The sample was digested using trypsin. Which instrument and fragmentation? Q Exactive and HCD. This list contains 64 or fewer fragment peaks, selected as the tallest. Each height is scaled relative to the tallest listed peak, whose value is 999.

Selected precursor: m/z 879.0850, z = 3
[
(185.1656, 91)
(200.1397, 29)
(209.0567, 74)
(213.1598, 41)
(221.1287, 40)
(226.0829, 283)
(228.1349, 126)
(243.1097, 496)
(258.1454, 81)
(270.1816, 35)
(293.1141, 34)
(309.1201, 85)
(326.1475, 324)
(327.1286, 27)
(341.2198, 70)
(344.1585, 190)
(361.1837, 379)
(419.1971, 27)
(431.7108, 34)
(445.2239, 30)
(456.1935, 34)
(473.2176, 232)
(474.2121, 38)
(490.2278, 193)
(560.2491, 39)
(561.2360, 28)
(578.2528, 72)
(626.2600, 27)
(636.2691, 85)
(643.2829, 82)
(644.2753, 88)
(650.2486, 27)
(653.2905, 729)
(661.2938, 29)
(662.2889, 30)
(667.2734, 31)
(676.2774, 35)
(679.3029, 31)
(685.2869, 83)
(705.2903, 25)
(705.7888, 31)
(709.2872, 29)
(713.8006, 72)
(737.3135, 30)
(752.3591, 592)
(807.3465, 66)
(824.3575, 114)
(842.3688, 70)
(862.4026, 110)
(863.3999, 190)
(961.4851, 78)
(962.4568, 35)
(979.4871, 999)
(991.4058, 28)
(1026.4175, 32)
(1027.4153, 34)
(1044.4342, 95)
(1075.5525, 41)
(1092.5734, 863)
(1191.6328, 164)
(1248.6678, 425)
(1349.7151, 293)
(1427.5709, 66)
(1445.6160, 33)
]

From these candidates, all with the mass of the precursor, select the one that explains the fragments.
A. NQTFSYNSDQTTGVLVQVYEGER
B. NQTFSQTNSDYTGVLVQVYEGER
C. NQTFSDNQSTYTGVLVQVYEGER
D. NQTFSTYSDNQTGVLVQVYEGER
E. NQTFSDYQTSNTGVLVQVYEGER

Choice D, NQTFSTYSDNQTGVLVQVYEGER.

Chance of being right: 99%
Peak labels: VL-CO internal = 185.1656; VQ-CO internal = 200.1397; VL internal = 213.1598; b2-NH3+ = 226.0829; VQ internal = 228.1349; b2+ = 243.1097; TGV internal = 258.1454; GVL internal = 270.1816; YE internal = 293.1141; b3-H2O+ = 326.1475; b3-NH3+ = 327.1286; LVQ internal = 341.2198; b3+ = 344.1585; y3+ = 361.1837; y7-H2O++ = 431.7108; b4-H2O+ = 473.2176; y4+ = 490.2278; b5-H2O+ = 560.2491; b5-NH3+ = 561.2360; b5+ = 578.2528; y5-NH3+ = 636.2691; y5+ = 653.2905; b6-H2O+ = 661.2938; b6+ = 679.3029; y6+ = 752.3591; b7-H2O+ = 824.3575; b7+ = 842.3688; y7-H2O+ = 862.4026; y7-NH3+ = 863.3999; y8-H2O+ = 961.4851; y8-NH3+ = 962.4568; y8+ = 979.4871; b9-H2O+ = 1026.4175; b9-NH3+ = 1027.4153; b9+ = 1044.4342; y9-NH3+ = 1075.5525; y9+ = 1092.5734; y10+ = 1191.6328; y11+ = 1248.6678; y12+ = 1349.7151; b13-NH3+ = 1427.5709